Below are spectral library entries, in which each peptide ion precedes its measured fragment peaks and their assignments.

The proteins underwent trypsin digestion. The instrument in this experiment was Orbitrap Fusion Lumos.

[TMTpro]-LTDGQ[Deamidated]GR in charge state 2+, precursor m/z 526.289
215.11 (6%) "y2-NH3"
226.82 (25%)
230.17 (5%)
232.14 (34%) "y2"
232.18 (4%)
305.21 (7%) "intact tag"
323.23 (2%)
352.64 (2%)
381.93 (2%)
383.17 (5%)
388.29 (3%)
390.30 (7%) "a1"
401.18 (4%) "y4-NH3"
418.20 (72%) "y4"
418.24 (4%)
418.30 (12%) "b1"
451.32 (6%)
501.33 (2%) "b2-H2O"
505.28 (4%)
517.29 (3%) "p-H2O²⁺"
519.34 (5%) "b2"
533.23 (5%) "y5"
593.39 (4%)
634.28 (6%) "y6"
634.37 (23%) "b3"
677.42 (5%)
691.40 (6%) "b4"
707.94 (7%)
708.44 (7%)
745.34 (4%)
770.45 (3%)
792.44 (5%) "a5"
819.40 (6%)
820.44 (19%) "b5"
873.41 (18%)
877.43 (5%)
890.43 (71%)
891.43 (100%)
895.44 (39%)
920.43 (4%)
Confidence: 0.99

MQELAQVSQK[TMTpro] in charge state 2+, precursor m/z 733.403
226.82 (20%)
226.83 (10%)
230.17 (21%)
232.18 (11%)
233.18 (12%)
258.11 (7%)
260.11 (21%) "b2"
305.21 (25%) "intact tag"
371.19 (8%)
372.12 (5%) "b3-NH3"
388.29 (13%)
389.15 (27%) "b3"
406.26 (15%)
425.20 (4%)
425.25 (4%)
434.26 (86%)
442.23 (4%)
451.32 (72%) "y1"
491.28 (30%)
502.23 (9%) "b4"
562.35 (10%) "y2-NH3"
579.38 (13%) "y2"
580.36 (45%)
588.33 (5%)
605.36 (5%)
666.41 (51%) "y3"
688.40 (13%)
693.45 (12%)
716.39 (39%)
724.42 (17%)
745.42 (5%)
750.47 (55%)
765.48 (26%) "y4"
773.41 (35%)
803.44 (6%)
858.50 (14%)
861.50 (6%)
871.46 (5%)
872.46 (7%)
876.49 (10%)
886.49 (43%)
893.53 (14%) "y5"
964.58 (12%) "y6"
975.58 (35%)
987.55 (5%)
1014.59 (5%)
1015.54 (38%)
1032.60 (84%)
1033.57 (7%)
1072.55 (3%)
1143.62 (5%)
1161.64 (20%)
1233.69 (9%)
1236.69 (16%)
1286.71 (4%)
1287.70 (14%)
1291.72 (7%)
1292.71 (11%)
1293.71 (11%)
1303.73 (8%)
1304.72 (93%)
1305.71 (100%)
1309.73 (90%)
1311.73 (84%)
Confidence: 0.99